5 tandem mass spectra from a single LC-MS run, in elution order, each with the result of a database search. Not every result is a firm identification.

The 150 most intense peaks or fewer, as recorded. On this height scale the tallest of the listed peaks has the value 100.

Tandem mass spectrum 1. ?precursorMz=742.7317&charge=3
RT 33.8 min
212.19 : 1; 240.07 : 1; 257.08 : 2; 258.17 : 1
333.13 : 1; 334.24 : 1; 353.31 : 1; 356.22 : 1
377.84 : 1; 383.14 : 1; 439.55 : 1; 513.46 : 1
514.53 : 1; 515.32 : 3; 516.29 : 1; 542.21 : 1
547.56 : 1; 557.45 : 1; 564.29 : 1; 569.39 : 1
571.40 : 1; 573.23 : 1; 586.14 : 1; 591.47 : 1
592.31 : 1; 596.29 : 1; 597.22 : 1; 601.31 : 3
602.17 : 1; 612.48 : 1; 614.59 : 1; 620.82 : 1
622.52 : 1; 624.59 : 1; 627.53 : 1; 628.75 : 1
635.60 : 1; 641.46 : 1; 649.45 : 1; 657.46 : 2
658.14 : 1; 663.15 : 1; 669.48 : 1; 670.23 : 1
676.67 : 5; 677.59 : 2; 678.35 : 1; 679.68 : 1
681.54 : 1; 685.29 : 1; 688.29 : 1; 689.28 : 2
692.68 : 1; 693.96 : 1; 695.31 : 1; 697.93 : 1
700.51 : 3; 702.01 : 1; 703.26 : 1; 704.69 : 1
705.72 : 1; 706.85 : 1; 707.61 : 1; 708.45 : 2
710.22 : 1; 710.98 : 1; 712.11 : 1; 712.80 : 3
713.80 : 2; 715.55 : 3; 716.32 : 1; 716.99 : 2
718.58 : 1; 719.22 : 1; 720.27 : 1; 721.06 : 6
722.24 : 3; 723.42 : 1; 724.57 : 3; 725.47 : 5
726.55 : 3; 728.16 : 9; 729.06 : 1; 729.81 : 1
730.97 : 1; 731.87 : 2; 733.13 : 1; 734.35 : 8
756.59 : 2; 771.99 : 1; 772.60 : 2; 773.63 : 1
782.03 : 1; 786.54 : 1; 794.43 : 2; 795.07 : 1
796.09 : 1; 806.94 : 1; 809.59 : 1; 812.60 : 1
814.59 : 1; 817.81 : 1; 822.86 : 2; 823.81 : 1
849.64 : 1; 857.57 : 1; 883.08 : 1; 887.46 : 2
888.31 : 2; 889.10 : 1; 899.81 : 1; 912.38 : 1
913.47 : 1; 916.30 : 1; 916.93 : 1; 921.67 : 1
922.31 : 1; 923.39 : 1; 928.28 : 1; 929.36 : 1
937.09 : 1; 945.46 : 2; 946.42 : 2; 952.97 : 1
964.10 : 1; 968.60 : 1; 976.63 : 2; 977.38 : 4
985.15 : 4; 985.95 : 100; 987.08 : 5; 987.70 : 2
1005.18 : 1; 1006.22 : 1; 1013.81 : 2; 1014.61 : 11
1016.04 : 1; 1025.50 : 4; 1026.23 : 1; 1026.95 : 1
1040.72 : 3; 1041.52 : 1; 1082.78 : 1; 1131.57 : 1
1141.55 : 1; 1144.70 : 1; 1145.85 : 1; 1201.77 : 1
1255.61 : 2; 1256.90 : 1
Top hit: (cam)-AKPVWYAGRDPAAAPATGNKK, 20%; alternatively AK(cam)PVWYAGRDPAAAPATGNKK, 20%; alternatively other, 60%
The fragments leave the site open.
Peak assignments (top candidate): 257.08 = b2; 712.80 = y15^2+; 721.06 = b13^2+; 985.95 = y19^2+; 1025.50 = y11

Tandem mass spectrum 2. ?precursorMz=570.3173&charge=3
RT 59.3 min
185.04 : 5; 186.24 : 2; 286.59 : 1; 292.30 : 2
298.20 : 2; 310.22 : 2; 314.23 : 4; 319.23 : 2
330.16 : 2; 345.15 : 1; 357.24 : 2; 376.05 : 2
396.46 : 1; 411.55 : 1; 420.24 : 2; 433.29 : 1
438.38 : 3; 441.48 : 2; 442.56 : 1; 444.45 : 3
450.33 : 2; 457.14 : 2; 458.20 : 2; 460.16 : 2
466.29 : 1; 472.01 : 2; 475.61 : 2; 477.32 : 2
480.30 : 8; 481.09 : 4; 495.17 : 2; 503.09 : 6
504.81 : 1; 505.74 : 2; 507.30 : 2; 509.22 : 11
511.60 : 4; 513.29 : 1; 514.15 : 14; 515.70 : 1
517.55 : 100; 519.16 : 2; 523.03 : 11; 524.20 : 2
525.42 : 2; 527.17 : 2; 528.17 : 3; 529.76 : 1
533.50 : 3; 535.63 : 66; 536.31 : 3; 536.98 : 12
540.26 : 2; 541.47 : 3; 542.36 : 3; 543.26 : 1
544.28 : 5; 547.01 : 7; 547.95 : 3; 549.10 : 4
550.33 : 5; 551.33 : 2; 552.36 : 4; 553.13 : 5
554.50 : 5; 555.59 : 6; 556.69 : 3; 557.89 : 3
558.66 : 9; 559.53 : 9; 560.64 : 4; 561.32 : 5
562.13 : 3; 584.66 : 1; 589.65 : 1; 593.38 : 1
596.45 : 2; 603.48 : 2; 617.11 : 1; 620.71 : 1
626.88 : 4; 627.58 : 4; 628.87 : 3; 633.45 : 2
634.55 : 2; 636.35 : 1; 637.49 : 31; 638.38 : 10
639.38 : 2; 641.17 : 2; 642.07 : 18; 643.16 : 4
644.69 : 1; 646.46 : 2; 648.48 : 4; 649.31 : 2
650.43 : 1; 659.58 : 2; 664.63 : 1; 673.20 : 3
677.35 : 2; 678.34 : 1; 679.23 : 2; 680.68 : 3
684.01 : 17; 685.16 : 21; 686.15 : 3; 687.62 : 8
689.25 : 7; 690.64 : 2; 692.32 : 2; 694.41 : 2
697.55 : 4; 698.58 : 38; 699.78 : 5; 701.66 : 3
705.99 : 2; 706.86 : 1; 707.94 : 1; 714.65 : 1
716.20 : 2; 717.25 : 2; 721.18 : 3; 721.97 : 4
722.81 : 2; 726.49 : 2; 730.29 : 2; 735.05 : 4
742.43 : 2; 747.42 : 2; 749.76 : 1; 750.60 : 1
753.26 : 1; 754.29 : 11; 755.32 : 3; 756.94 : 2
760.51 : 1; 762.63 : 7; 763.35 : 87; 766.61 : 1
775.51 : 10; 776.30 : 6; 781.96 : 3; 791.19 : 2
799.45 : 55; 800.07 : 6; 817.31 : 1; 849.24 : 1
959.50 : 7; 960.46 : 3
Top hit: ALELFRNDIAAK(cam)YK, 60%; alternatively other, 40%
Peak assignments: 185.04 = b2; 314.23 = b3; 480.30 = b8^2+; 509.22 = y12^3+; 536.98 = b9^2+; 559.53 = y9-18^2+; 637.49 = y5; 638.38 = y5 isotope; 642.07 = y10^2+; 698.58 = y11^2+; 754.29 = y12-18^2+ or y12-17^2+; 763.35 = y12^2+; 959.50 = b8; 960.46 = b8 isotope

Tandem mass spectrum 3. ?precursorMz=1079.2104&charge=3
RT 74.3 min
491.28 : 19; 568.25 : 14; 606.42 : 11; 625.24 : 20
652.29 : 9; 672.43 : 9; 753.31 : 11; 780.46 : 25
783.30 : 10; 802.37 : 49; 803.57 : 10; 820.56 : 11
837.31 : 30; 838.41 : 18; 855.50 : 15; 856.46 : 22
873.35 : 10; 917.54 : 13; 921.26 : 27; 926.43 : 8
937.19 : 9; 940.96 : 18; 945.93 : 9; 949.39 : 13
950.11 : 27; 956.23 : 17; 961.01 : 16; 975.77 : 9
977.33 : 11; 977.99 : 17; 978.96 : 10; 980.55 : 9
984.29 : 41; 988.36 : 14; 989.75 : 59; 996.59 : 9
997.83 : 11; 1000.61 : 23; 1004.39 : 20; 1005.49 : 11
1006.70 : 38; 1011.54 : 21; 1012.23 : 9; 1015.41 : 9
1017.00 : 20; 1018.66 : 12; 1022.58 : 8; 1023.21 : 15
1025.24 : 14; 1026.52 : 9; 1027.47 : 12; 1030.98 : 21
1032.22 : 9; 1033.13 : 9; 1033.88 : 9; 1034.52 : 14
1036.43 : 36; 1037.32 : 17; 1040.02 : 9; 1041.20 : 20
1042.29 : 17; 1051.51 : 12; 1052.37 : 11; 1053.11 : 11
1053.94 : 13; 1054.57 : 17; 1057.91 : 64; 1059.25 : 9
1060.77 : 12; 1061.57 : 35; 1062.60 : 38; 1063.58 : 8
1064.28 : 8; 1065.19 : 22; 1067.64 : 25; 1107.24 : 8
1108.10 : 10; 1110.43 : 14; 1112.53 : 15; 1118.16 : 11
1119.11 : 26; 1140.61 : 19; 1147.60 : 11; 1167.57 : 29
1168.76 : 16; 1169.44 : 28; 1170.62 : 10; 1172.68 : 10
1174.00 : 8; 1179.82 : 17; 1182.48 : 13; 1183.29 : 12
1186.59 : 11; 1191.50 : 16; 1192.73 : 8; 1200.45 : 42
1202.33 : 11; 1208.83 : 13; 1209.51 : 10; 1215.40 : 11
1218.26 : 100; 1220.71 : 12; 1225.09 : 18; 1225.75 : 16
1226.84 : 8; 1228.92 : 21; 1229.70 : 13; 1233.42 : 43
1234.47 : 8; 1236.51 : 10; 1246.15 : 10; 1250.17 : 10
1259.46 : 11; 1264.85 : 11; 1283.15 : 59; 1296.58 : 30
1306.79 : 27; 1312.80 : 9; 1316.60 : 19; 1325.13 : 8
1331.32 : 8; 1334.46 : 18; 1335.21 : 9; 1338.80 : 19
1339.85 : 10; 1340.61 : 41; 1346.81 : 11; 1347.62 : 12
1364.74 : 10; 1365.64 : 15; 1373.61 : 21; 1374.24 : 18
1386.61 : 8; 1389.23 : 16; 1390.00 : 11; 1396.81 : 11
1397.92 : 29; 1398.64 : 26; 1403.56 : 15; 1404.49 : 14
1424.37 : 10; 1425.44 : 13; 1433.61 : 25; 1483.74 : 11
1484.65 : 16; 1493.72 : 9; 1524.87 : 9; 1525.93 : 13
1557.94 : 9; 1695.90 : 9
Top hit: LGVTADDVKNVIIWGNHSSTQYPDVNH(cam)AK, 40%; alternatively LGVTADDVKNVIIWGNHSSTQYPD(cam)VNHAK, 25%; alternatively LGVTADDVKNVIIWGNHSSTQYPDVNHAK(cam), 5%; alternatively other, 30%
The fragments leave the site open.
Peak assignments (top candidate): 625.24 = y5; 672.43 = b7; 837.31 = y7; 838.41 = y7 isotope; 856.46 = y15^2+; 949.39 = y16^2+; 989.75 = y26^3+; 1000.61 = y8; 1054.57 = b20^2+; 1062.60 = y18^2+; 1112.53 = b11 or y19^2+; 1200.45 = b22^2+; 1225.75 = b12; 1226.84 = b12 isotope; 1233.42 = y21^2+; 1283.15 = y22^2+; 1316.60 = y11; 1338.80 = b13; 1339.85 = b13 isotope; 1340.61 = y23^2+; 1397.92 = y24^2+; 1403.56 = y12; 1404.49 = y12 isotope; 1483.74 = y26^2+; 1524.87 = b14; 1695.90 = b16

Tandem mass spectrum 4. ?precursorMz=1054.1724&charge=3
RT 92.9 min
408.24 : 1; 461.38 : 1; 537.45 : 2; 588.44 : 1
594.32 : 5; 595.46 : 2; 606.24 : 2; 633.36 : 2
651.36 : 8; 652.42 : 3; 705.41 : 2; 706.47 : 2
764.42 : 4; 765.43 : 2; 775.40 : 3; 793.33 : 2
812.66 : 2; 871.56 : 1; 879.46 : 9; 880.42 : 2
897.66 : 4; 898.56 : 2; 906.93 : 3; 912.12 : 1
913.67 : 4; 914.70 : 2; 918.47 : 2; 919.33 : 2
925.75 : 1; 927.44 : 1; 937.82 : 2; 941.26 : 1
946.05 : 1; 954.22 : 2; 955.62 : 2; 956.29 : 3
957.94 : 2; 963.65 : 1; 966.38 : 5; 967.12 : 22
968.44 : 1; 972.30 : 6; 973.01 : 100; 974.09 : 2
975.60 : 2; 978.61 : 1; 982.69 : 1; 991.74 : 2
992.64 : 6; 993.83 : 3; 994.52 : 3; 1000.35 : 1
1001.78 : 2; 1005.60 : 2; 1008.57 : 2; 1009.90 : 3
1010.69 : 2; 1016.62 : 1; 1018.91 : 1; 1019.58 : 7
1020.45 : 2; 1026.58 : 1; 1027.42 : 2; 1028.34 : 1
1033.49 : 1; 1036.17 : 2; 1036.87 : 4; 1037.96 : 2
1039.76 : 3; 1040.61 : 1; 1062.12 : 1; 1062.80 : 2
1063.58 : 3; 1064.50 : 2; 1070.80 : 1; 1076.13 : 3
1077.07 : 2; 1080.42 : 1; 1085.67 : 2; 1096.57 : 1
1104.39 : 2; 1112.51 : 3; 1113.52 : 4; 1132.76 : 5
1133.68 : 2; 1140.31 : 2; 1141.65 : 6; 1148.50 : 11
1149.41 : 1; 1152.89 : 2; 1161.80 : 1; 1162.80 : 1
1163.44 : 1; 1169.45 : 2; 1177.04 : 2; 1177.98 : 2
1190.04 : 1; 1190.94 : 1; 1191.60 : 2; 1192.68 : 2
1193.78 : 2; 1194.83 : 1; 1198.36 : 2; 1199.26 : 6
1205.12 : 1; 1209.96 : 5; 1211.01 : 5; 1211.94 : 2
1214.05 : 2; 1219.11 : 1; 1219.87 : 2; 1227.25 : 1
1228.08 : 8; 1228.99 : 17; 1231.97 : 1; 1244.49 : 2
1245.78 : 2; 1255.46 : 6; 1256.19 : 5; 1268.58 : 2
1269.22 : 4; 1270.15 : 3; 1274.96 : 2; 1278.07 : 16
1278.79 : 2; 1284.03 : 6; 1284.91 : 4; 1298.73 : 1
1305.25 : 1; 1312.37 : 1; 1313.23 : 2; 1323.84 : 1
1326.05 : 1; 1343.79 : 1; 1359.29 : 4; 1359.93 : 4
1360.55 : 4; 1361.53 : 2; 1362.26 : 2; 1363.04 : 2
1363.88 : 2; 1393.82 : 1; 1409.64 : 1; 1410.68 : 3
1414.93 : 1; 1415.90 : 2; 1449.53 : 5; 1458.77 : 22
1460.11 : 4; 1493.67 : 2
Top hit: unknown

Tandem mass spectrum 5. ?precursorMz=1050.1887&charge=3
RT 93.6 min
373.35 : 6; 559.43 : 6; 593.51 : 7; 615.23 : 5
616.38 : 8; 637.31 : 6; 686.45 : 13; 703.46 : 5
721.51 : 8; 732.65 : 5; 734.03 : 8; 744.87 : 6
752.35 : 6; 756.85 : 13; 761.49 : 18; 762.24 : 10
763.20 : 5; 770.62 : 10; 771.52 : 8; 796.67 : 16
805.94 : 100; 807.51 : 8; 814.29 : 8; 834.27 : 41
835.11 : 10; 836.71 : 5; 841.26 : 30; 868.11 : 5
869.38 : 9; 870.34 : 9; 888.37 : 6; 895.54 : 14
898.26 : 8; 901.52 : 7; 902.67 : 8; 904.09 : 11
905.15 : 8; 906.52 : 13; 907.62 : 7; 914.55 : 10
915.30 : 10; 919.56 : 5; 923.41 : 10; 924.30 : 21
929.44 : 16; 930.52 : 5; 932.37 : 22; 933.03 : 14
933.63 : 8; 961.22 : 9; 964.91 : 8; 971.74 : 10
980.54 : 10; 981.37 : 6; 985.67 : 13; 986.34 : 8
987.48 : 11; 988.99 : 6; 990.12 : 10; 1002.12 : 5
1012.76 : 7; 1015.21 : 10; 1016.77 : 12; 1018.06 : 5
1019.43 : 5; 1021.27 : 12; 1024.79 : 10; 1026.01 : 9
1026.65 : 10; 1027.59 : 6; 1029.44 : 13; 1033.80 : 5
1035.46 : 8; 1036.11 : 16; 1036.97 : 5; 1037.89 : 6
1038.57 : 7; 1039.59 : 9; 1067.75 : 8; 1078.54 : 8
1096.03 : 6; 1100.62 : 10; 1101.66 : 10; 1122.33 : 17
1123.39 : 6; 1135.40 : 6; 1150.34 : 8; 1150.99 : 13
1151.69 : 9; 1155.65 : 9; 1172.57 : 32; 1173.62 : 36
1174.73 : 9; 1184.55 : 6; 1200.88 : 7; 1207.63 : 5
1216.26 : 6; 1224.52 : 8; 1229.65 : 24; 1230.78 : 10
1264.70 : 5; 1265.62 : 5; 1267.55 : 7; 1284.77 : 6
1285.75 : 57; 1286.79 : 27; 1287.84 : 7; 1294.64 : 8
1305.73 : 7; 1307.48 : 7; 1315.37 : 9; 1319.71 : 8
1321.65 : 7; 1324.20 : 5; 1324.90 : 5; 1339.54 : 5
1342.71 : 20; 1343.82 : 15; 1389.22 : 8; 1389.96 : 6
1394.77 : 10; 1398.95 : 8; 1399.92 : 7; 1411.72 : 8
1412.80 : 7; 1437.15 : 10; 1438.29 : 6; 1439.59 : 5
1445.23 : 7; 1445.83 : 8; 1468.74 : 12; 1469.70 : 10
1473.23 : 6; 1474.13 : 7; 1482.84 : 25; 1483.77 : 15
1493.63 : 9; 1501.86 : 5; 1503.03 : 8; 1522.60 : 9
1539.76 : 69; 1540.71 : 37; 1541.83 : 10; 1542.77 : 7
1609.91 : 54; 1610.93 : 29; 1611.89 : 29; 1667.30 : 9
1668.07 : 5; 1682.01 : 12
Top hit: YGK(cam)DATNVGDEGGFAPNILENNEALELLK, 30%; alternatively (cam)-YGKDATNVGDEGGFAPNILENNEALELLK, 25%; alternatively YGKD(cam)ATNVGDEGGFAPNILENNEALELLK, 10%; alternatively other, 35%
The fragments leave the site open.
Peak assignments (top candidate): 373.35 = y3; 686.45 = y6; 761.49 = b15-18^2+; 770.62 = b15^2+; 807.51 = b7; 841.26 = y15^2+; 906.52 = b8; 907.62 = b8 isotope; 914.55 = y16^2+; 929.44 = y8; 930.52 = y8 isotope; 932.37 = b18^2+; 971.74 = y18^2+; 988.99 = b19^2+; 1036.11 = y19^2+; 1078.54 = b10; 1101.66 = b21-18^2+; 1122.33 = y21^2+; 1155.65 = y10-17; 1172.57 = y10; 1207.63 = b11; 1264.70 = b12; 1265.62 = b12 isotope; 1285.75 = y11; 1286.79 = y11 isotope; 1321.65 = b13; 1324.20 = b25^2+; 1398.95 = y12; 1399.92 = y12 isotope; 1445.23 = b27^2+; 1468.74 = b14; 1469.70 = b14 isotope; 1501.86 = b28^2+; 1539.76 = b15; 1540.71 = b15 isotope; 1609.91 = y14; 1610.93 = y14 isotope

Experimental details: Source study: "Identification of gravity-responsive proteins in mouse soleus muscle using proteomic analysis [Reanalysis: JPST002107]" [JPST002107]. Organism: Mus musculus. Proteins were digested with trypsin. Instrument and fragmentation method: LTQ Orbitrap Elite, CID. The fragment scans are low resolution (about ±0.5 m/z).